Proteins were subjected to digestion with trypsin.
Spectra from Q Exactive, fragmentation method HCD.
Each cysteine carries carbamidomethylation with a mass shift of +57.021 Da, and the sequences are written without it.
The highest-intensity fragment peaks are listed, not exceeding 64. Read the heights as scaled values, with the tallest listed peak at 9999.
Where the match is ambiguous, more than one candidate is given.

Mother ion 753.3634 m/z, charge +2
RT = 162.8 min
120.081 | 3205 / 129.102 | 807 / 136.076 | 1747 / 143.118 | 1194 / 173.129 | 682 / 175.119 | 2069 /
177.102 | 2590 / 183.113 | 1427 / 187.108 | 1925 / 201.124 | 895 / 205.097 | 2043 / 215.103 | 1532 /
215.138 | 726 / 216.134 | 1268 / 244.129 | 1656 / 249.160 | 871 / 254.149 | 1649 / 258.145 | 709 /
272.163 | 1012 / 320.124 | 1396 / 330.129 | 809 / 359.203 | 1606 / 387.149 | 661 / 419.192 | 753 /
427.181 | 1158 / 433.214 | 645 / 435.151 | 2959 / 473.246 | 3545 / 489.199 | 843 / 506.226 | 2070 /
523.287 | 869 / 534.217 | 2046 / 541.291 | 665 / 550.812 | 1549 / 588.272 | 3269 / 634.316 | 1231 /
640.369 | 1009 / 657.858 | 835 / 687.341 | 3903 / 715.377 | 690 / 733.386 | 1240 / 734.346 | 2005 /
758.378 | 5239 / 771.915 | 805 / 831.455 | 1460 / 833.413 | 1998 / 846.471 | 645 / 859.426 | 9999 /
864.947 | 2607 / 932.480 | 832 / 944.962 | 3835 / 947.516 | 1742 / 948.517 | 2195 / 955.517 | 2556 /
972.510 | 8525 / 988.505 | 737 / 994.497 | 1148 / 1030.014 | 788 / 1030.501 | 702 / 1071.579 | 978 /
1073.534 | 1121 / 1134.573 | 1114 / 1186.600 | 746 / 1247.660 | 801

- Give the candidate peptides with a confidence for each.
  GFDDVLTAVDNPSR
Est. probability: 99%

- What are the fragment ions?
  175.119 is y1 | 359.203 is y3 | 473.246 is y4 | 588.272 is y5 | 687.341 is y6 | 758.378 is y7 | 859.426 is y8 | 972.510 is y9 | 1071.579 is y10 | 1186.600 is y11 | 205.097 is b2 | 320.124 is b3 | 435.151 is b4 | 534.217 is b5 | 177.102 is a2 | 506.226 is a5 | 187.108 is internal DV-CO | 215.103 is internal DV | 215.138 is internal LT | 254.149 is internal TAV-H2O | 272.163 is internal TAV | 330.129 is internal DDV | 120.081 is imm(F)

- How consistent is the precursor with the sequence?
  The deviation from the calculated m/z of 753.3652 is -2.3 ppm.

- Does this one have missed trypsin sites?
  None were missed.

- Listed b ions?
  b2, b3, b4 and b5.

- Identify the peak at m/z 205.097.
  At m/z 205.097 the ion is b2, which denotes the first 2 residues (GF), charge 1+.